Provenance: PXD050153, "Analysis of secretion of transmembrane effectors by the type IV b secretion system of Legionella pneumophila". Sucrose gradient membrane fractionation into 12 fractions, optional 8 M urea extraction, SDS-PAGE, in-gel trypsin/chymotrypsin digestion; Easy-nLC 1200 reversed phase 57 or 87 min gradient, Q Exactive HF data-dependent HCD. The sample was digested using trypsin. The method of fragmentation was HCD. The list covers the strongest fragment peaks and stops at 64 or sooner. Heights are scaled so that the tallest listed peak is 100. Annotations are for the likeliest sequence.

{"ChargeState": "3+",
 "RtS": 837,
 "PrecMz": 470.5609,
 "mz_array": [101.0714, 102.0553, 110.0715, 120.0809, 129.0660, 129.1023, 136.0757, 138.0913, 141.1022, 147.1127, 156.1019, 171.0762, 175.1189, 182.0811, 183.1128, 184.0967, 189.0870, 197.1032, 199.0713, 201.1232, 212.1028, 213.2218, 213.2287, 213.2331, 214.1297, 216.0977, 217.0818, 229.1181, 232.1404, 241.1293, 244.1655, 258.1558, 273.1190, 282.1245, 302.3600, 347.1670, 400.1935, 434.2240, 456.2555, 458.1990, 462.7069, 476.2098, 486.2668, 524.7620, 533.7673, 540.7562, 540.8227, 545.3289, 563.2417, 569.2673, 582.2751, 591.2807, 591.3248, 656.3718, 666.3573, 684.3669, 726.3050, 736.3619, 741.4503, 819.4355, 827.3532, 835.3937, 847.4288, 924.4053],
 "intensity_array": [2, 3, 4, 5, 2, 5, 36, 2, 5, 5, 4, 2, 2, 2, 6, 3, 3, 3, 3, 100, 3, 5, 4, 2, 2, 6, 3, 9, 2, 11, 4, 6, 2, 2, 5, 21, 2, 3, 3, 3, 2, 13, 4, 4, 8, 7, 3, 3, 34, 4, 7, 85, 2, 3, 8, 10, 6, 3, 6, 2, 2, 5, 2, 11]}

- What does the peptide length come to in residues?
  The peptide is 12 residues long.

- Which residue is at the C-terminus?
  Aspartate, written D.

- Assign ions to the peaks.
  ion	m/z
y3	347.1670
y4	476.2098
y5	563.2417
y5²⁺	282.1245
y6	726.3050
y7	827.3532
y8	924.4053
y8²⁺	462.7069
y9²⁺	540.7562
y10²⁺	591.2807
b2	229.1181
b4	486.2668
b6	684.3669
b7	847.4288
y2-NH3	273.1190
y4-H2O	458.1990
y10-H2O²⁺	582.2751
b6-H2O	666.3573
a2	201.1232
a6	656.3718
a7	819.4355
internal-SQ[Deamidated]-CO	189.0870
internal-SQ[Deamidated]-H2O	199.0713
internal-GR	214.1297
internal-SQ[Deamidated]	217.0818
internal-TR	258.1558
internal-TRPT	456.2555
immonium Y	136.0757

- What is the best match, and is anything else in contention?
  {"DLTRPTYSQ[Deamidated]GRD": "secure, 99%"}

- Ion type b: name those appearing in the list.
  b2, b4, b6 and b7.

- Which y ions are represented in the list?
  y3, y4, y5, y6, y7, y8, y9 and y10.